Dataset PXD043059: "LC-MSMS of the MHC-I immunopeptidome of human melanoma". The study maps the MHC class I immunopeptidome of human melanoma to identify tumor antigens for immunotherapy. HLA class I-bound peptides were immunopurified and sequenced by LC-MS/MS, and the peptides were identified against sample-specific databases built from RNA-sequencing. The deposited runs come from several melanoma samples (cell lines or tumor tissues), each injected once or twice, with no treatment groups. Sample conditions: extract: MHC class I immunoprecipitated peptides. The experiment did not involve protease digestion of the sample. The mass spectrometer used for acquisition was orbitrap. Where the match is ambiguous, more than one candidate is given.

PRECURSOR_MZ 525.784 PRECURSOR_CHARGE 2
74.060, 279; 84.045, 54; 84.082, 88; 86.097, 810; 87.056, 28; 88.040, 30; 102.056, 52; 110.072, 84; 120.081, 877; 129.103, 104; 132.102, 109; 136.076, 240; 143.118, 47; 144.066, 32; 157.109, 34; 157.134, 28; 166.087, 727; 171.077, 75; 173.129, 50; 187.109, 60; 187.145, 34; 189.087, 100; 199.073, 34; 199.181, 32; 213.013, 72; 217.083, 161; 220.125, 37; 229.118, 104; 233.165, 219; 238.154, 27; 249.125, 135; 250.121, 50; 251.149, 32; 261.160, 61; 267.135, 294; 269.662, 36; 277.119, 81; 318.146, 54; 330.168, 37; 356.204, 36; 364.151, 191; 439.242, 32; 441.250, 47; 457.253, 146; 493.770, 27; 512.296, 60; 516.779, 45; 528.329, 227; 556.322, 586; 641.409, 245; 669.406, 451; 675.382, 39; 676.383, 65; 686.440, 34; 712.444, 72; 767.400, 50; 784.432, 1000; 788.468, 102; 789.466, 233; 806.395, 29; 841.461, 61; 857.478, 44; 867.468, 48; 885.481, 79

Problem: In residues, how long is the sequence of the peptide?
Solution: Peptide length = 9 residues.

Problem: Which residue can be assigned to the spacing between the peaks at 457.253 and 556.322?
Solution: Observed 99.069, residue mass 99.068, matched to valine (V).

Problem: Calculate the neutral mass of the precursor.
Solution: The m/z less the proton mass (1.00728), all multiplied by 2, is 1049.553 Da.

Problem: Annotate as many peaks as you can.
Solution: 74.060 is imm T, 84.045 is imm Q-NH3, 86.097 is imm L/I, 88.040 is imm D, 120.081 is imm F, 166.087 is y1, 189.087 is DT-CO internal, 199.073 is DT-H2O internal, 217.083 is DT internal, 220.125 is b4-H2O²⁺, 229.118 is LD internal, 249.125 is y2-H2O, 267.135 is y2, 269.662 is b5-H2O²⁺, 330.168 is LDT internal, 356.204 is b3, 364.151 is y3-H2O, 439.242 is b4-H2O, 457.253 is b4, 516.779 is p-H2O²⁺, 528.329 is a5, 556.322 is b5, 641.409 is a6, 669.406 is b6, 767.400 is b7-NH3, 784.432 is b7, 867.468 is b8-H2O, 885.481 is b8

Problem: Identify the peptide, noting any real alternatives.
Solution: RQATVLDTF
Probability correct: 0.99

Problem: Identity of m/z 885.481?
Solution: That's b8 at m/z 885.481, in other words the first 8 residues (RQATVLDT), charge 1+.

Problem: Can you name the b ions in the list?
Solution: b3, b4, b5, b6, b7 and b8.

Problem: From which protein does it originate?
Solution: Dysbindin domain-containing protein 1 (DBNDD1, Q9H9R9), residues 141 to 149.

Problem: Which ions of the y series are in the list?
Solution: y1 and y2.